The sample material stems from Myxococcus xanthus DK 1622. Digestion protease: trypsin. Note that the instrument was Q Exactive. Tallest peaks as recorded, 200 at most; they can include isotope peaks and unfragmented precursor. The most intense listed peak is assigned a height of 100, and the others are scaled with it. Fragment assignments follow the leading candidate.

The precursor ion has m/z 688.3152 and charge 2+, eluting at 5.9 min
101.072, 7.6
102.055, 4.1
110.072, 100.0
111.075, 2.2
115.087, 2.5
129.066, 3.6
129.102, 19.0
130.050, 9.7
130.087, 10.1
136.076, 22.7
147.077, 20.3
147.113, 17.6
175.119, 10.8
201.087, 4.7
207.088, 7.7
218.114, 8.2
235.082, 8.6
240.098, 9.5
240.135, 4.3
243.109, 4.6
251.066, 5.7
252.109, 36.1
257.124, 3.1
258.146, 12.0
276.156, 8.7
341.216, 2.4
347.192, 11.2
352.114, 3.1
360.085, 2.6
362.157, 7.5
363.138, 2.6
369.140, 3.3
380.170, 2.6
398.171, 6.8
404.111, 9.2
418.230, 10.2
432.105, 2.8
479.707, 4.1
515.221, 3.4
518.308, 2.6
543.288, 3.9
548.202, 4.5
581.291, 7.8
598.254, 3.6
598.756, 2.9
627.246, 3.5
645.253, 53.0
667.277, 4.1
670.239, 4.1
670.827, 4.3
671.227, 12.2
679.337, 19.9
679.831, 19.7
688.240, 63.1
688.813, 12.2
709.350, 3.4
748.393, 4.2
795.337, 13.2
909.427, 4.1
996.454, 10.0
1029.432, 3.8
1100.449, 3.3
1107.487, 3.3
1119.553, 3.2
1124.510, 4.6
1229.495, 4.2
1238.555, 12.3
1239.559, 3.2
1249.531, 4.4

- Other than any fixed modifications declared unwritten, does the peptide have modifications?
  Negative.

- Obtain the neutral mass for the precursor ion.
  With 1.00728 as the proton mass, (m/z − 1.00728) × 2 = 1374.616 Da.

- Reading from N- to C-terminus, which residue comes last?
  K, lysine.

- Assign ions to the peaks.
  110.072 imm. H, 252.109 b2, 136.076 imm. Y, 129.102 y1-H2O, 147.113 y1, 795.337 b7, 1238.555 y11, 258.146 y2-H2O, 347.192 y3, 418.230 y4, 130.087 y1-NH3, 996.454 y9, 276.156 y2, 235.082 b2-NH3, 581.291 y5, 101.072 imm. Q, 362.157 b3-H2O, 398.171 b7++, 201.087 internal AE, 243.109 internal NQ, 1124.510 y10, 1229.495 b11, 102.055 imm. E, 479.707 b8++, 667.277 b6, 909.427 y8, 1029.432 b9, 515.221 b9++, 709.350 y6, 1107.487 y10-NH3, 1239.559 y11 isotope, 363.138 b3-NH3, 380.170 b3, 111.075 imm. H isotope

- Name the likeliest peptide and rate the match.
  - HNQSAEQYAAEK: very strong

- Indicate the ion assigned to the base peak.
  Ion: imm. H. m/z: 110.072. Corresponds to the immonium ion of histidine.

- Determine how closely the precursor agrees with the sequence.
  Compared with the calculated m/z (688.3155), the error amounts to -0.4 ppm.

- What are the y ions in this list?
  y1, y2, y3, y4, y5, y6, y8, y9, y10 and y11.

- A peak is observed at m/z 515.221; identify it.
  What appears at m/z 515.221 is b9++, namely the first 9 residues (HNQSAEQYA), charge 2+.